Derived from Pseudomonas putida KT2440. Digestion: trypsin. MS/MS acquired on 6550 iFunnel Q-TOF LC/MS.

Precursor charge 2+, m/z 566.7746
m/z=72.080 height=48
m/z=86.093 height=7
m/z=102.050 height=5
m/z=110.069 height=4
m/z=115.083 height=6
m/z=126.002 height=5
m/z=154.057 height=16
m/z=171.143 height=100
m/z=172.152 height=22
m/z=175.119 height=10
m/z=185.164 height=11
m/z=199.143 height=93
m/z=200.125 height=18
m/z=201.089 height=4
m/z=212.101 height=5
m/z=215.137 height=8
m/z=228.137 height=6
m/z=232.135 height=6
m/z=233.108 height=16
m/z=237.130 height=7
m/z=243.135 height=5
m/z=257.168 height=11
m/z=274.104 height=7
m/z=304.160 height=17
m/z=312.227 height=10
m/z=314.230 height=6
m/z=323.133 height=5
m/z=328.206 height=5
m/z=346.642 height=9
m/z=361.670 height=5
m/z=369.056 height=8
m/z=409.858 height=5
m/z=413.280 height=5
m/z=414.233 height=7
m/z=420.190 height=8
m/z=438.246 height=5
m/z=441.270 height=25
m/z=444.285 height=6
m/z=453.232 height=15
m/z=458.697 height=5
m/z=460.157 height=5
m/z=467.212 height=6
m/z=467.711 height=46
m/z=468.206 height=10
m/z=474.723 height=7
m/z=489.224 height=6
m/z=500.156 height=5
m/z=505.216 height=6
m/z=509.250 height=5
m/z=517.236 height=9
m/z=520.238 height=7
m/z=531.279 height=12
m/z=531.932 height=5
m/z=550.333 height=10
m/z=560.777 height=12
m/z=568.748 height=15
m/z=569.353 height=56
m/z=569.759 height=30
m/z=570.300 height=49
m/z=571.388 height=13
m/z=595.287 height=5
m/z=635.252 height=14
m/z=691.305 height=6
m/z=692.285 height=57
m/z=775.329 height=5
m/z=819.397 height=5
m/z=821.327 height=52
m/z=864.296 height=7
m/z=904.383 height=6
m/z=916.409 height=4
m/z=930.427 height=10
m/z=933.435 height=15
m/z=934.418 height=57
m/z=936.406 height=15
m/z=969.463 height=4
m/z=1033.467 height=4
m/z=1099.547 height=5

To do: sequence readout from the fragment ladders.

At charge 2+, a precursor m/z of 566.7746 gives a neutral mass of 1131.535 Da.

y series, read from the C-terminus, beginning at water plus a proton (19.018):
y1 175.119: +156.101 = R
y2 304.160: +129.041 = E
y4 520.238: +216.078 = tentatively C + L/I, or D + T, or E + S, order unknown
y5 635.252: +115.014 = maybe D
y6 692.285: +57.033 = G
y7 821.327: +129.042 = E
y8 934.418: +113.091 = L/I
y9 1033.467: +99.049 = V
Mass difference, last y ion to MH+: 99.07 = V

b series, reading in from the N-terminus, initial value a proton (1.007):
b2 199.143: +198.136 = maybe V + V
b3 312.227: +113.084 = L/I
b4 441.270: +129.043 = E

These singly charged ions give only part of the sequence: VVLEG[115.014 Da][216.078 Da]ER. Read L as L or I.

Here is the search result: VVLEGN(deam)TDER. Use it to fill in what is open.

- N(deam): calculated 115.027, observed 115.014
- TD: calculated 216.075, observed 216.078
The peptide's calculated mass is 1131.541 Da.

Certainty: high, 98%
Annotated peaks:
b2	199.143
y8	934.418
y6	692.285
y7	821.327
immonium V	72.080
y8(2+)	467.711
b4	441.270
y2	304.160
y5	635.252
b3	312.227
y1	175.119
y6(2+)	346.642
y9(2+)	517.236
LE-28 internal	215.137
y4	520.238
GN(deam)T internal	274.104
y8-18(2+)	458.697
LE internal	243.135
y9	1033.467
y8-18	916.409